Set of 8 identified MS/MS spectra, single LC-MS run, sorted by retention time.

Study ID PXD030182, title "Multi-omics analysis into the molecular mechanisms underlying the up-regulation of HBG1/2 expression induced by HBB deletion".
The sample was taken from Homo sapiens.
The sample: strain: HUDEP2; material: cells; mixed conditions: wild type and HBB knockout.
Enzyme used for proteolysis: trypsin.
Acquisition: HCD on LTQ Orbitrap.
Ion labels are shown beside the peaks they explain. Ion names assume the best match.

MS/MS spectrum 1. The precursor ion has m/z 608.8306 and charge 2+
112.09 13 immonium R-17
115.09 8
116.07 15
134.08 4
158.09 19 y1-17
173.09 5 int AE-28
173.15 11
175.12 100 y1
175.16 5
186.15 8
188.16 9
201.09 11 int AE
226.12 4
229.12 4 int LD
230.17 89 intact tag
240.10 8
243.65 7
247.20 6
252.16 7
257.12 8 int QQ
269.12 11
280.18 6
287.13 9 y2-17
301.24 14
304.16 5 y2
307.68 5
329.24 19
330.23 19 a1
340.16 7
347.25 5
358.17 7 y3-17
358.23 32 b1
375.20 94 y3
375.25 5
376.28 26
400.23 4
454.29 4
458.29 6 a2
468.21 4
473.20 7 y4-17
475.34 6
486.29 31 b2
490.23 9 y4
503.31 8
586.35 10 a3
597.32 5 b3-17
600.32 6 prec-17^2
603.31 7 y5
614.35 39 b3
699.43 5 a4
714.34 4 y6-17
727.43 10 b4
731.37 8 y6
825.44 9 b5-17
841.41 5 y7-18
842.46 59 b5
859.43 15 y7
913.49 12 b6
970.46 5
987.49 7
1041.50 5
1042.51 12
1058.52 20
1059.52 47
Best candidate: [TMT6plex]-QQQLDAER
Posterior probability: 0.99

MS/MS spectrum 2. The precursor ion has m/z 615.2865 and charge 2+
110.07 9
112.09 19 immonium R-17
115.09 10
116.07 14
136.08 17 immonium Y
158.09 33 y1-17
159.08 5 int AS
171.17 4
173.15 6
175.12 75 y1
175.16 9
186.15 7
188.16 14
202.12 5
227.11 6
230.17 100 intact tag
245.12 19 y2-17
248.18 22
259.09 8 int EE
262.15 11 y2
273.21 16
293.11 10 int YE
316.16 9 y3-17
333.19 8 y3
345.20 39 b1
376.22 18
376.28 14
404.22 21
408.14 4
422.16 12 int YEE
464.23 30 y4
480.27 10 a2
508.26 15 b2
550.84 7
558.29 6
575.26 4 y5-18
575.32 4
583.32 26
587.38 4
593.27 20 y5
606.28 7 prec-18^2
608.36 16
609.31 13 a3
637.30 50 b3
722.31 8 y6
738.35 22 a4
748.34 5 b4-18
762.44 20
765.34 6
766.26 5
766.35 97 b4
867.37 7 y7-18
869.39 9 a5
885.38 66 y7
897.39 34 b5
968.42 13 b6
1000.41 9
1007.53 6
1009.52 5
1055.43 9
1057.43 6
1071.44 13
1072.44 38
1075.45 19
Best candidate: [TMT6plex]-DYEEMASR
Posterior probability: 0.99

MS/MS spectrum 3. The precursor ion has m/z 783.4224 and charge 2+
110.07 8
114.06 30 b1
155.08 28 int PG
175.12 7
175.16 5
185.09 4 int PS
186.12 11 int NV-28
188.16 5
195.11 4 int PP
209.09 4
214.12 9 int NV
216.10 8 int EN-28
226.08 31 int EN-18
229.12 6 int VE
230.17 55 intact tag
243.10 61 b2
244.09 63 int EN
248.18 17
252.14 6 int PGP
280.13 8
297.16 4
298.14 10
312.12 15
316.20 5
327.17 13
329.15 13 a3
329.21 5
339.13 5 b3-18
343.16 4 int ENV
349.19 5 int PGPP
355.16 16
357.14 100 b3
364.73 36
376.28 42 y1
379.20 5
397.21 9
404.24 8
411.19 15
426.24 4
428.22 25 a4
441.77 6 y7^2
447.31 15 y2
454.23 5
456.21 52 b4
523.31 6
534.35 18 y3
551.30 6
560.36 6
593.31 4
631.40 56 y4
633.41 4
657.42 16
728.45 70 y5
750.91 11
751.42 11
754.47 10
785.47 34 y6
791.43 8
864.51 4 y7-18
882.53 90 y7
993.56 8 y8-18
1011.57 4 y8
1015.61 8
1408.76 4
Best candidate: [Acetyl]-AENVVEPGPPSAK[TMT6plex]
Posterior probability: 0.99

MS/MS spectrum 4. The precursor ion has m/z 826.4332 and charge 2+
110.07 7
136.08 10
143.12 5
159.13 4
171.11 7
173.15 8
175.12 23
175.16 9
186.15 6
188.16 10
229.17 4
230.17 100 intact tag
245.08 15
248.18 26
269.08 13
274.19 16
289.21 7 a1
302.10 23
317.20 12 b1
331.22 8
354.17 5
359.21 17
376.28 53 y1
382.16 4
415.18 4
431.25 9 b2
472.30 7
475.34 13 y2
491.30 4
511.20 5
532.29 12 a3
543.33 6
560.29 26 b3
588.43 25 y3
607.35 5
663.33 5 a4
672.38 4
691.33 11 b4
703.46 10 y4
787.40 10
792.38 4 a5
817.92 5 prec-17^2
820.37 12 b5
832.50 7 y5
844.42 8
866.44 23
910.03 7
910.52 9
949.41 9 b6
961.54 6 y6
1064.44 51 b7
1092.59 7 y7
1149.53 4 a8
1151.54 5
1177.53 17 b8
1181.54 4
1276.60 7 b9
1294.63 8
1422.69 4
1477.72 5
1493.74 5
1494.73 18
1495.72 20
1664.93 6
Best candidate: [TMT6plex]-SNEMEEDLVK[TMT6plex]
Posterior probability: 0.99
Further peaks fit a co-eluting peptide: [TMT6plex]-ELAEDGYSGVEVR (2+), giving y1 = 175.12, y2 = 274.19, b2 = 472.30, b3 = 543.33, b4 = 672.38, b5 = 787.40, b6 = 844.42, y8 = 866.44, b9 = 1151.54, y11 = 1181.54, y12 = 1294.63

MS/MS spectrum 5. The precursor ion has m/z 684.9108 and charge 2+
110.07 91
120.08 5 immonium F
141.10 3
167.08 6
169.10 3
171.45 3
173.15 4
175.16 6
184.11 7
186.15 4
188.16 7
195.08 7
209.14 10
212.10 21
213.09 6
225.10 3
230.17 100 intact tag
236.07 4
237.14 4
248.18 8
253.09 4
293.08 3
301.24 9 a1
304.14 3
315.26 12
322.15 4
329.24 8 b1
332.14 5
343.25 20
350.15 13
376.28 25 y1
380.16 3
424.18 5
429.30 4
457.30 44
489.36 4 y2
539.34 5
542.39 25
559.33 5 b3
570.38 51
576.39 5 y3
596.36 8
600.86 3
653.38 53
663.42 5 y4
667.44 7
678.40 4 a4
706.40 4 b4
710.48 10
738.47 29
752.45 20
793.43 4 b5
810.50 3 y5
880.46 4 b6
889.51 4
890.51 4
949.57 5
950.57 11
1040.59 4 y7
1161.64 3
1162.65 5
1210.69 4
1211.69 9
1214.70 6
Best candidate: [TMT6plex]-VETFSSLK[TMT6plex]
Posterior probability: 0.90
Further peaks fit a co-eluting peptide: [TMT6plex]-INLPAPNPDHVGGYK[TMT6plex] (3+), giving b2 = 457.30, y2 = 539.34, b3 = 570.38, y3 = 596.36, y4 = 653.38, b4 = 667.44, b5 = 738.47, y5 = 752.45, y6 = 889.51, b7 = 949.57, b9 = 1161.64

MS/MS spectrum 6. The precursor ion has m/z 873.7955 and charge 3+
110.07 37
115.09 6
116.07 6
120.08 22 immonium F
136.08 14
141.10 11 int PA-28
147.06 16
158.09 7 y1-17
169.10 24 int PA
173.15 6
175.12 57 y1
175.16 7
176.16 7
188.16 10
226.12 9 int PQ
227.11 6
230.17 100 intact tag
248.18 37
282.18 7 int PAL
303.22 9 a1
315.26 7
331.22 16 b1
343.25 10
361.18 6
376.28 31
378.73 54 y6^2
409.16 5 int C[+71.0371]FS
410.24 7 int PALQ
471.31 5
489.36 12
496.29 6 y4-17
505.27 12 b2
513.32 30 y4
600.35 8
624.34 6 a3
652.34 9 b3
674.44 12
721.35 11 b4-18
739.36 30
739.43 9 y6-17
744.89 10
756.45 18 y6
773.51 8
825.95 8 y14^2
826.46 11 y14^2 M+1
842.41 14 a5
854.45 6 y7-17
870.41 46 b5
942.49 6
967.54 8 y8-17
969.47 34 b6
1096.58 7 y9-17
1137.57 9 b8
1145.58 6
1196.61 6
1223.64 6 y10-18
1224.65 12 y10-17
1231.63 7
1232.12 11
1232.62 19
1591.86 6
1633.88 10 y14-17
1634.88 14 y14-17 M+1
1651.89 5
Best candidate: [+229.1629]-TC[+71.0371]FSMVPALQQELDSRPQLR
Posterior probability: 0.90

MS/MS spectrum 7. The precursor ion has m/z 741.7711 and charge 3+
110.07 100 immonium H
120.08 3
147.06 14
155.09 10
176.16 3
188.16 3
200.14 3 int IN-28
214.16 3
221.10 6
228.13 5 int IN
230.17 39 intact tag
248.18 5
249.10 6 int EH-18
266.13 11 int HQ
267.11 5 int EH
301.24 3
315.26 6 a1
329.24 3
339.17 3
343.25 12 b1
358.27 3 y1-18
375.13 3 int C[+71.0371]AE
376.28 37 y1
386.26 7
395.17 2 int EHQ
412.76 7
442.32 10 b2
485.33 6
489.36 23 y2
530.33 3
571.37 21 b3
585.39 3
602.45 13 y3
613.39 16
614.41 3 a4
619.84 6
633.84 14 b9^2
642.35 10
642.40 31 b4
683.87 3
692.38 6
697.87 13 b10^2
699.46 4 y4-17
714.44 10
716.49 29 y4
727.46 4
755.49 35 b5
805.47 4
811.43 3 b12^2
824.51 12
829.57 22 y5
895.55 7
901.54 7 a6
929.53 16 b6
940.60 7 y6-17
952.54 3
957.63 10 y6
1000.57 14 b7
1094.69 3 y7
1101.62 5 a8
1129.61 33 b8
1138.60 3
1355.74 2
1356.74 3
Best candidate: [+229.1629]-LVEALC[+71.0371]AEHQINLIK[+229.1629]
Posterior probability: 0.90

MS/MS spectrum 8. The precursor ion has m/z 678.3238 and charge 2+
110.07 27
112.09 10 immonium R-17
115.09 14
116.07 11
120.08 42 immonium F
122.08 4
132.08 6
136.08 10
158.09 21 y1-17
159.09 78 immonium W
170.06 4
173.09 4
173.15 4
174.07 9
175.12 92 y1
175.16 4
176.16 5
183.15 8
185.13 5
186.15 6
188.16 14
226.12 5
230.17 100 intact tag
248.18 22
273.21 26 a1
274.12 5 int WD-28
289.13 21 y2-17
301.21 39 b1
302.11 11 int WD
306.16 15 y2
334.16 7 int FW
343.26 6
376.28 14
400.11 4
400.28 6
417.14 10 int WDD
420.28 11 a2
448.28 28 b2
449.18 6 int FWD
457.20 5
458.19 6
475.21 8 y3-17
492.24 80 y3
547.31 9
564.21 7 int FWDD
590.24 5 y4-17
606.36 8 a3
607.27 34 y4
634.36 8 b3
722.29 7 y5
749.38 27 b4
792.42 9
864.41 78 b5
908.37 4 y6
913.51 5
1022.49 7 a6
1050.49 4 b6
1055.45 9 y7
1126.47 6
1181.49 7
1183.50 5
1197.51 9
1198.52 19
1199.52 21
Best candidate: [TMT6plex]-AFWDDWMR
Posterior probability: 0.99